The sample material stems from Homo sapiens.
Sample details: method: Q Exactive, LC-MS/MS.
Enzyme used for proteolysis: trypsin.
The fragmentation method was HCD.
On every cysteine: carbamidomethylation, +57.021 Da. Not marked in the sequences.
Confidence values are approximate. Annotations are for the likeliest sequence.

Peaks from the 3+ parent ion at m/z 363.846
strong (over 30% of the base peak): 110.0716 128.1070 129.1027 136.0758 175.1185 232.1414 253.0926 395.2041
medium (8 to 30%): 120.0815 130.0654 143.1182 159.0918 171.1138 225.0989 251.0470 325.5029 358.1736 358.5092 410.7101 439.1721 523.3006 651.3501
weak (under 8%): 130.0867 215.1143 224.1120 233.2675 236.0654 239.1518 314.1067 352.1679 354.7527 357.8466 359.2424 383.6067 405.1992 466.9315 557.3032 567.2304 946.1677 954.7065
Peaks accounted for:
175.1185: y1
232.1414: y2
395.2041: y3
523.3006: y4
651.3501: y5
325.5029: y7+++
253.0926: b2
439.1721: b3
567.2304: b4
215.1143: y2-NH3
410.7101: y6-NH3++
225.0989: a2
357.8466: precursor-H2O+++
358.1736: precursor-NH3+++
110.0716: imm H
136.0758: imm Y
159.0918: imm W
Ranked matches:
#1 DHWQKYGR (99%)
Modifications: none
Chemical formula: C49H68N16O13
Backbone bonds with an ion: 7 of 7
Source protein: Phosphoglucomutase-1 (PGM1, P36871)
Location: 415-422
Protein's organism: Homo sapiens
Neutral mass: 1088.516 Da
Order not shown by the fragments: none